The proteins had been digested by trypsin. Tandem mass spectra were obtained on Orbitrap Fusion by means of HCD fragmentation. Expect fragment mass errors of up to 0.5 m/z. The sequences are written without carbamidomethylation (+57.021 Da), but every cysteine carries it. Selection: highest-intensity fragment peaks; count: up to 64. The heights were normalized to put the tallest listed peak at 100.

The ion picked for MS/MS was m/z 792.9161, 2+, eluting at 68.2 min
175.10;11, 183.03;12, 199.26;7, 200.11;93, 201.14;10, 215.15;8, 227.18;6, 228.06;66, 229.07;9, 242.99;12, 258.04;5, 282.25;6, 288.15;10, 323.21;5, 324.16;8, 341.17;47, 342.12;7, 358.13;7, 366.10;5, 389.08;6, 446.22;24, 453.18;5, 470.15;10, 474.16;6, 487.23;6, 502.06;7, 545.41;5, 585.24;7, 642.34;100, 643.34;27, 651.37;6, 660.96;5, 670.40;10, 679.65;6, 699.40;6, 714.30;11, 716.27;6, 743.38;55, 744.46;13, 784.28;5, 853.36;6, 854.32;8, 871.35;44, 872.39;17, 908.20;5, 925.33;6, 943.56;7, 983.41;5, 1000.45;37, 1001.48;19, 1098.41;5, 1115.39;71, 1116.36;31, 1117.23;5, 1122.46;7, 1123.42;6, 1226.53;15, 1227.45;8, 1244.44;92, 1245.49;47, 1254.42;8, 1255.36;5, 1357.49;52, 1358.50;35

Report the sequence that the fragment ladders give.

Precursor neutral mass is 1583.818 Da (m/z 792.9161, charge state 2+).

y series, reading in from the C-terminus, initial value water plus a proton (19.018):
y1 175.10: +156.08 = R
y2 288.15: +113.05 = L/I
y3 389.08: +100.93 = T
y4 446.22: +57.14 = G
y5 545.41: +99.19 = V
y6 642.34: +96.93 = P
y7 743.38: +101.04 = T
y8 871.35: +127.97 = K/Q
y9 1000.45: +129.10 = E
y10 1115.39: +114.94 = D
y11 1244.44: +129.05 = E
y12 1357.49: +113.05 = L/I
Intact peptide (MH+) less the final y ion: 227.33 = a gap that could be A + R, or K/Q + V, or L/I + N

b series, N-terminal end first, starting from the mass of a proton (1.007):
b2 228.06: +227.05 = a gap that could be A + R, or K/Q + V, or L/I + N
b3 341.17: +113.11 = L/I
b4 470.15: +128.98 = E
b5 585.24: +115.09 = D
b6 714.30: +129.06 = E

These singly charged ions give only part of the sequence: (227.05 Da)LEDE(K/Q)TPVGTLR. L is written for L/I.

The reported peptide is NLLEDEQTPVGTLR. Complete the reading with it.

227.05 Da is NL, whose residues add up to 227.127.
The whole peptide comes to 1583.816 Da, against 1583.818 measured.

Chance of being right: 99%
Fragment assignments:
175.10: y1
200.11: a2
228.06: b2
288.15: y2
323.21: b3-H2O
324.16: b3-NH3
341.17: b3
389.08: y3
446.22: y4
453.18: b4-NH3
470.15: b4
545.41: y5
585.24: b5
642.34: y6
643.34: y6 isotope
670.40: y12-H2O^2
714.30: b6
743.38: y7
744.46: y7 isotope
853.36: y8-H2O
854.32: y8-NH3
871.35: y8
872.39: y8 isotope
925.33: b8-H2O
983.41: y9-NH3
1000.45: y9
1001.48: y9 isotope
1098.41: y10-NH3
1115.39: y10
1116.36: y10 isotope
1122.46: b10-NH3
1123.42: b10-NH3 isotope
1226.53: y11-H2O
1227.45: y11-H2O isotope
1244.44: y11
1245.49: y11 isotope
1357.49: y12
1358.50: y12 isotope